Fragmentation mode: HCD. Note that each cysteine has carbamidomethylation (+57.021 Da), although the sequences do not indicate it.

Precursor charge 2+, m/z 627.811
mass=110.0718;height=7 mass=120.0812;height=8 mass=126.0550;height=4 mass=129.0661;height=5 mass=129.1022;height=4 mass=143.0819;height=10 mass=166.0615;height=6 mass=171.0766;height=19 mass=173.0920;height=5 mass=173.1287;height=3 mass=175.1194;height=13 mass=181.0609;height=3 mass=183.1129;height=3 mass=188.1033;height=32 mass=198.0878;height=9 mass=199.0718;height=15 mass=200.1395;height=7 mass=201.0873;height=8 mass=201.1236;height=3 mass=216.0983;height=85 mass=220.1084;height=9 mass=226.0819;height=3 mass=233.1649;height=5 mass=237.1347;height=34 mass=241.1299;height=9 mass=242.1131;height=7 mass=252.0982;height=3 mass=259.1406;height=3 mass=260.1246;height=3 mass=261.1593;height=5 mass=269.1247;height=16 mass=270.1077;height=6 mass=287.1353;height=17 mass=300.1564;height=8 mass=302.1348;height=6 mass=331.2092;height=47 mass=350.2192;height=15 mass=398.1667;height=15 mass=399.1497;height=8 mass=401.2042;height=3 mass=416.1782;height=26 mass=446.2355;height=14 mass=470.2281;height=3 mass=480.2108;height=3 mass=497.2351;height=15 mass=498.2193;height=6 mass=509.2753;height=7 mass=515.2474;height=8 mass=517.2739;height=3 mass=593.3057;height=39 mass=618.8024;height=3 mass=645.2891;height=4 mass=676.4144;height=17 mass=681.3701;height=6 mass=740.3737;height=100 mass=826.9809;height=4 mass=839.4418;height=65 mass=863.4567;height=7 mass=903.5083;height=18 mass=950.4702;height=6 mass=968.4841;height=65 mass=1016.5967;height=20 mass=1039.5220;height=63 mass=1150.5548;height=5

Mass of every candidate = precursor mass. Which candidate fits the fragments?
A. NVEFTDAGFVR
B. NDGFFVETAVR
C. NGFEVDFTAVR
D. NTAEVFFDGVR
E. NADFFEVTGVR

D, peptide NTAEVFFDGVR. Ion types: b and y; matched: 1 for A, 1 for B, 1 for C, 12 for D and 2 for E.

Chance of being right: 99%
Fragment ions: 120.0812 F immonium | 173.0920 TA internal | 175.1194 y1 | 188.1033 a2 | 198.0878 b2-18 | 199.0718 b2-17 | 201.0873 AE internal | 216.0983 b2 | 259.1406 a3 | 269.1247 b3-18 | 270.1077 b3-17 | 287.1353 b3 | 300.1564 AEV internal | 302.1348 TAE internal | 331.2092 y3 | 398.1667 b4-18 | 399.1497 b4-17 | 401.2042 TAEV internal | 416.1782 b4 | 446.2355 y4 | 497.2351 b5-18 | 498.2193 b5-17 | 515.2474 b5 | 593.3057 y5 | 618.8024 p-18^2 | 645.2891 b6-17 | 740.3737 y6 | 839.4418 y7 | 950.4702 y8-18 | 968.4841 y8 | 1039.5220 y9